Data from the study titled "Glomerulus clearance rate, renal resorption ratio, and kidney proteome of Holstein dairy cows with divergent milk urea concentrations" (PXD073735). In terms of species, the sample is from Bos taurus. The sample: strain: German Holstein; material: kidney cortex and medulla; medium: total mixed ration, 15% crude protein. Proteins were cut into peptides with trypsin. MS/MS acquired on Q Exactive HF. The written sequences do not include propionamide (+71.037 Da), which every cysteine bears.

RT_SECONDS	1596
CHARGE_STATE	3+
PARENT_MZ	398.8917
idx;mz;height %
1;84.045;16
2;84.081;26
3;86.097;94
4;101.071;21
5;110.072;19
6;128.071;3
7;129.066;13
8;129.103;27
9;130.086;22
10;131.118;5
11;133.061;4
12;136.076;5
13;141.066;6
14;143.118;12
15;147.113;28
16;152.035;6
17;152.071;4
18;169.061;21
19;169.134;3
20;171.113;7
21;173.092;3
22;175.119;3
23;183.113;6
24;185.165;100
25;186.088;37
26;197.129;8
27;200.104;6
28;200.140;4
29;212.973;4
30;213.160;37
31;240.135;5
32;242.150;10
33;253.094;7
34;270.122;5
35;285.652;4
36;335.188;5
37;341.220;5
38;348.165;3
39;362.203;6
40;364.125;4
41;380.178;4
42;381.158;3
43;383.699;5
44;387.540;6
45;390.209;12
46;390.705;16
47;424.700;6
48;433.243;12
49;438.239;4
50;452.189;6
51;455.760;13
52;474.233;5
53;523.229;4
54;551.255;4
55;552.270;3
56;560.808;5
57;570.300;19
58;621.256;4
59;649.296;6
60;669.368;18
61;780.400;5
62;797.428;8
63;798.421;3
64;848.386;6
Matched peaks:
* 147.113 = y1 +K
* 362.203 = y4 +GSA
* 433.243 = y5 +A
* 570.300 = y6 +H
* 285.652 = y6^2
* 669.368 = y7 +V
* 335.188 = y7^2
* 797.428 = y8 +Q
* 455.760 = y9^2 +L
* 186.088 = b2 +GQ
* 129.103 = y1-18
* 130.086 = y1-17
* 200.140 = y2-18
* 173.092 = y4-17^2
* 780.400 = y8-17
* 390.209 = y8-18^2
* 390.705 = y8-17^2
* 560.808 = y11-17^2
* 169.061 = b2-17
* 129.066 = int AG
* 185.165 = int VL-28
* 213.160 = int VL
* 242.150 = int LQ
* 341.220 = int QVL
* 84.045 = imm. Q-17
* 84.081 = imm. K-17
* 86.097 = imm. L/I
* 101.071 = imm. Q
* 110.072 = imm. H
Best candidate: GQVLQVHAGSAK, 99%
PTMs: none | Error: +1.3 ppm | Explained intensity: 77% | Backbone bonds with an ion: 8 of 11 | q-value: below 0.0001 | Protein: Peroxisomal 2,4-dienoyl-CoA reductase [(3E)-enoyl-CoA-producing] (DECR2, Q3ZBW6) | Location: 171-182 | Taxon: Bos taurus | Residues the ladder does not order: G1-Q2, G9-A11